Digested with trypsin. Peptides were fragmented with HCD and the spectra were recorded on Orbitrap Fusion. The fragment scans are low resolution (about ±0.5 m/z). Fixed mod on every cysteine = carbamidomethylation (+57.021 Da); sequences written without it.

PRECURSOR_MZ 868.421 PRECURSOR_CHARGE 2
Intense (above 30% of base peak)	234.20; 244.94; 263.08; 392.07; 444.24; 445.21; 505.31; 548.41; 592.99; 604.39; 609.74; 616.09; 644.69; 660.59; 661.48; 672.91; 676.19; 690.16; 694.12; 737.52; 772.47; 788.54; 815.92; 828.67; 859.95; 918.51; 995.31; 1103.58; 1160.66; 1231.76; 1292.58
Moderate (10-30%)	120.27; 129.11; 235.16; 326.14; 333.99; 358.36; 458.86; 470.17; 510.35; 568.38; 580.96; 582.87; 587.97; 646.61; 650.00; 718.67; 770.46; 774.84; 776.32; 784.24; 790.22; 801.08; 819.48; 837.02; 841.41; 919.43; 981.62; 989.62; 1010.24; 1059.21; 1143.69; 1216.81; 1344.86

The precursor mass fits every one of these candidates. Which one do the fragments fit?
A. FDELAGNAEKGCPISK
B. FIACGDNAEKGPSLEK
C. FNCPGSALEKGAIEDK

Choose A, FDELAGNAEKGCPISK. Ion types: b and y; matched: 19 for A, 1 for B and 6 for C.

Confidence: 99%
Assigned peaks: [(129.11, "y1-H2O"), (234.20, "y2"), (263.08, "b2"), (392.07, "b3"), (444.24, "y4"), (505.31, "b4"), (580.96, "y11 2+"), (604.39, "y5"), (661.48, "y6"), (672.91, "y13 2+"), (737.52, "y14 2+"), (918.51, "y8"), (989.62, "y9"), (1103.58, "y10"), (1160.66, "y11"), (1231.76, "y12"), (1292.58, "b12"), (1344.86, "y13")]